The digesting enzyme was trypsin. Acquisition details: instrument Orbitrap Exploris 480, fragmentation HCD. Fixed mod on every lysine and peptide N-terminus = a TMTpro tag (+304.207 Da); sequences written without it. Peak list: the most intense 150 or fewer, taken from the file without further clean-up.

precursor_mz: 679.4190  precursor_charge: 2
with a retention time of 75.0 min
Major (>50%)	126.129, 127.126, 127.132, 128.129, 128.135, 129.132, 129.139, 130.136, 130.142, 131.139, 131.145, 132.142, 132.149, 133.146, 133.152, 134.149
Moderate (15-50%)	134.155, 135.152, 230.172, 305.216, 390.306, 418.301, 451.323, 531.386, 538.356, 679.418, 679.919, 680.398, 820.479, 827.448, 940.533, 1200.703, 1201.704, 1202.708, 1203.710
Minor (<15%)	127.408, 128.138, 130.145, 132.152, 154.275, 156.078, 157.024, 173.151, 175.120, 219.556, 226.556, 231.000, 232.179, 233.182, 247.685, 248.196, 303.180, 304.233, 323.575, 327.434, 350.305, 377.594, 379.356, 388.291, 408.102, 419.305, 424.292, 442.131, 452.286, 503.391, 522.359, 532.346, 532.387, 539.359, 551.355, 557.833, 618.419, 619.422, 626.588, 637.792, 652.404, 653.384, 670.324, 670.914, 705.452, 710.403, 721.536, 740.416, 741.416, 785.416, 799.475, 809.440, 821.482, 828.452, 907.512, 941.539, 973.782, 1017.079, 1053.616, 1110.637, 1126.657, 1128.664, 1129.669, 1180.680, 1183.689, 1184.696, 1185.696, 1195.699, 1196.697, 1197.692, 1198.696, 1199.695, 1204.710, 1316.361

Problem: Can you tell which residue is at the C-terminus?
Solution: K, lysine.

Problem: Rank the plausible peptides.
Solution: IISSDSK
Estimated confidence: 0.99

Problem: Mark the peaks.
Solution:
mz,ion
126.129,reporter
127.126,reporter
127.132,reporter
128.129,reporter
128.135,reporter
128.138,reporter
129.132,reporter
129.139,reporter
130.136,reporter
130.142,reporter
130.145,reporter
131.139,reporter
131.145,reporter
132.142,reporter
132.149,reporter
132.152,reporter
133.146,reporter
133.152,reporter
134.149,reporter
134.155,reporter
135.152,reporter
305.216,whole tag
390.306,a1
418.301,b1
419.305,b1 iso1
451.323,y1
503.391,a2
531.386,b2
532.387,b2 iso1
538.356,y2
539.359,y2 iso1
618.419,b3
619.422,b3 iso1
653.384,y3
679.418,precursor 2+
679.919,precursor 2+ iso1
705.452,b4
740.416,y4
741.416,y4 iso1
809.440,y5-H2O
820.479,b5
821.482,b5 iso1
827.448,y5
828.452,y5 iso1
907.512,b6
940.533,y6
941.539,y6 iso1